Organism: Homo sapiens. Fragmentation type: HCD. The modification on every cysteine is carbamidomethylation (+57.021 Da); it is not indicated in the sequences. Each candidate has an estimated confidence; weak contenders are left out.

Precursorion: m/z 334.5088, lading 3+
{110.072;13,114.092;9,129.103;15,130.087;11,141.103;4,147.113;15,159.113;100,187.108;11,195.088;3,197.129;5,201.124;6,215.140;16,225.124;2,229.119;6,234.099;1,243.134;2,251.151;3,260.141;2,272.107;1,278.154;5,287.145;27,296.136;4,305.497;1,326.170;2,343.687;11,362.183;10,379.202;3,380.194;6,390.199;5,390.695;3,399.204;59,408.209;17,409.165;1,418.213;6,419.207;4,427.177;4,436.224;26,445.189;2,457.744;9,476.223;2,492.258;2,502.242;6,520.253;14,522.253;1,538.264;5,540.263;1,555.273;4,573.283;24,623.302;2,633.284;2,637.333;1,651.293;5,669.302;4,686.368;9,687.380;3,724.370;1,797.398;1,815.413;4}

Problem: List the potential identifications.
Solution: SVELHGTMK, probability 0.99

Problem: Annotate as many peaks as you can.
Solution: [(159.11, "a2"), (399.20, "y7-H2O 2+"), (287.15, "y5 2+"), (436.22, "y4"), (573.28, "y5"), (408.21, "y7 2+"), (215.14, "internal EL-CO"), (147.11, "y1"), (129.10, "y1-H2O"), (110.07, "immonium H"), (187.11, "b2"), (130.09, "y1-NH3"), (343.69, "y6 2+"), (362.18, "internal ELH-H2O"), (686.37, "y6"), (457.74, "y8 2+"), (229.12, "internal VE"), (418.21, "y4-H2O"), (380.19, "internal ELH"), (201.12, "internal VE-CO"), (278.15, "y2"), (555.27, "y5-H2O"), (296.14, "internal HGT"), (427.18, "internal HGTM"), (815.41, "y7"), (379.20, "y3"), (195.09, "internal HG"), (251.15, "internal LH"), (243.13, "internal EL"), (225.12, "internal EL-H2O"), (305.50, "y8 3+"), (797.40, "y7-H2O"), (724.37, "b7")]